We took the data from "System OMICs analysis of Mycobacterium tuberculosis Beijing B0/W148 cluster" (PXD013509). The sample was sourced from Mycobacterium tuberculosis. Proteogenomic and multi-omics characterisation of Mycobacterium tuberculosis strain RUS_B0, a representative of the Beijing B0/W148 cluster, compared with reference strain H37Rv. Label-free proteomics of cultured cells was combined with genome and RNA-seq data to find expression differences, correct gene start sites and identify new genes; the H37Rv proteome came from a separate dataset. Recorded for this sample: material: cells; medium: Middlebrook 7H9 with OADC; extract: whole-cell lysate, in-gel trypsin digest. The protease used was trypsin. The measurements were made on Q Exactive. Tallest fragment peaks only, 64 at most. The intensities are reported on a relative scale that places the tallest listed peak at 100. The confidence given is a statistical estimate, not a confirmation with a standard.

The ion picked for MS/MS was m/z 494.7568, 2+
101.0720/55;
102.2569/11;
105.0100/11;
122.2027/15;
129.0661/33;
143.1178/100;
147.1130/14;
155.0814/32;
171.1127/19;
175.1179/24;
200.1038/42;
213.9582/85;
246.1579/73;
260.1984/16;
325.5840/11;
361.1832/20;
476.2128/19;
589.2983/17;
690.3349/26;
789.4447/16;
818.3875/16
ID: GIQTLDDAR
Posterior probability: 0.99
Theoretical neutral mass: 987.4985 Da
Error: +0.5 ppm
Share of listed intensity explained: 56%
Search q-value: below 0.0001
From protein: Putative L-lactate dehydrogenase (lldD, P9WND5)
Residues: 278-286
Neutral mass: 987.499 Da
Annotated peaks: imm. Q (101.0720); a2 (143.1178); b2 (171.1127); y1 (175.1179); y2 (246.1579); y3 (361.1832); y4 (476.2128); y5 (589.2983); y6 (690.3349); y7 (818.3875)